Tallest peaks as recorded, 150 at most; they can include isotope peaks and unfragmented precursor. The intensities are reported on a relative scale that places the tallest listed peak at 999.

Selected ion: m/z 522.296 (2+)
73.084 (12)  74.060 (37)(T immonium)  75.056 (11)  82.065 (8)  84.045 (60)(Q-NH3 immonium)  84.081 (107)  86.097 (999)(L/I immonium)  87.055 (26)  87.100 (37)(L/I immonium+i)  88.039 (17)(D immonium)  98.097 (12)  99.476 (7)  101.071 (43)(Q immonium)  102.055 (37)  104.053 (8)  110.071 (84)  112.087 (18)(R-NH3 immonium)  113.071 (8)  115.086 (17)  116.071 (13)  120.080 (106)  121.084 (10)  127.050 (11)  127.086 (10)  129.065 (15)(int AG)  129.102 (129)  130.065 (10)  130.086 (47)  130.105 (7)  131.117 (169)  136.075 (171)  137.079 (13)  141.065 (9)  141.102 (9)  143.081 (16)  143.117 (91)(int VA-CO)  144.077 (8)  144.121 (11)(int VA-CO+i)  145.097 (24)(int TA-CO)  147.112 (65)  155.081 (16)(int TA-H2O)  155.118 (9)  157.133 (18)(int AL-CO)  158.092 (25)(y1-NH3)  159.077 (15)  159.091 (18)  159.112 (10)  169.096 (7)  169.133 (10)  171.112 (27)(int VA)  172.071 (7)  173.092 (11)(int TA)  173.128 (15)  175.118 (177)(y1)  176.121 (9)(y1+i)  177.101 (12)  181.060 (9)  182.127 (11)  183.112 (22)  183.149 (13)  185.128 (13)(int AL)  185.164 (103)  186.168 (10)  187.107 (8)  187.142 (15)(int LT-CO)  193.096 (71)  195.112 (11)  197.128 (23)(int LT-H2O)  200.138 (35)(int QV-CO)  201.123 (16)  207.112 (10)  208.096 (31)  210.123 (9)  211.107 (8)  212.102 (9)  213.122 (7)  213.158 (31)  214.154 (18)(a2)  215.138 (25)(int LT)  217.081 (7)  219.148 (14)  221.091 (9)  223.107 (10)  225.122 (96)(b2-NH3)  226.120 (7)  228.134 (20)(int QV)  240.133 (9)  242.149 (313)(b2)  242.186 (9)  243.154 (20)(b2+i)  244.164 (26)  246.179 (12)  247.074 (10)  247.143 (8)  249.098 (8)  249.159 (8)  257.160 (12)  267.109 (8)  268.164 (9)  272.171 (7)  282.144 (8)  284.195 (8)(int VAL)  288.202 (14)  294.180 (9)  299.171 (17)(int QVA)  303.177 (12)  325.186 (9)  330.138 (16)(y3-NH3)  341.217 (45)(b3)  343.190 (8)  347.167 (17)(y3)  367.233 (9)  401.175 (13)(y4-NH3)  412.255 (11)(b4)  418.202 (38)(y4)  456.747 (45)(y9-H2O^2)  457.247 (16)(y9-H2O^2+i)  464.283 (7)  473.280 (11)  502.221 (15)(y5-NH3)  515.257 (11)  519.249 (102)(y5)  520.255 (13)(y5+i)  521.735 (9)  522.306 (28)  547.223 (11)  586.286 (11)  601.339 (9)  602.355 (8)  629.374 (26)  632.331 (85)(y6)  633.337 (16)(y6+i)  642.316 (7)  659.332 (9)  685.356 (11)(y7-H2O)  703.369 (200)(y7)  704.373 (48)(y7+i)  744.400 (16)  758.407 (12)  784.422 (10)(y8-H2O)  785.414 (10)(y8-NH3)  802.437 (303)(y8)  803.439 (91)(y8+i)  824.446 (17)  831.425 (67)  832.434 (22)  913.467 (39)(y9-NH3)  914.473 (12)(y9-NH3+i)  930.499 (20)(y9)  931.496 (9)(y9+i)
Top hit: IQVALTAGDR [firm]
Modified residues: none; Chemical formula: C44H78N14O15; Calculated monoisotopic mass: 1042.5771 Da; Intensity explained: 62%; Backbone bonds with an ion: 8 of 9; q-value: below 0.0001; From protein: Uncharacterized protein (PHATRDRAFT_32071, B7FQ47); Position in protein: 121-130; Protein's organism: Phaeodactylum tricornutum; Neutral mass: 1042.577 Da; Order taken from the database: G8-D9

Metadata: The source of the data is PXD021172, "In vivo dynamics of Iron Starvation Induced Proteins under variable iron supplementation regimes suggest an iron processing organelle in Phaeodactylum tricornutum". The sample was taken from Phaeodactylum tricornutum. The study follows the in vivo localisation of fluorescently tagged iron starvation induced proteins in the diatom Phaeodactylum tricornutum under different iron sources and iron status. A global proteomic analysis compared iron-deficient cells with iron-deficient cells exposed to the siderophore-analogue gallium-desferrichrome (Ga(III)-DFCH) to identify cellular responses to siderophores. Sample details: material: cells. Digested with trypsin. The experiment used Q Exactive Plus as its mass spectrometer.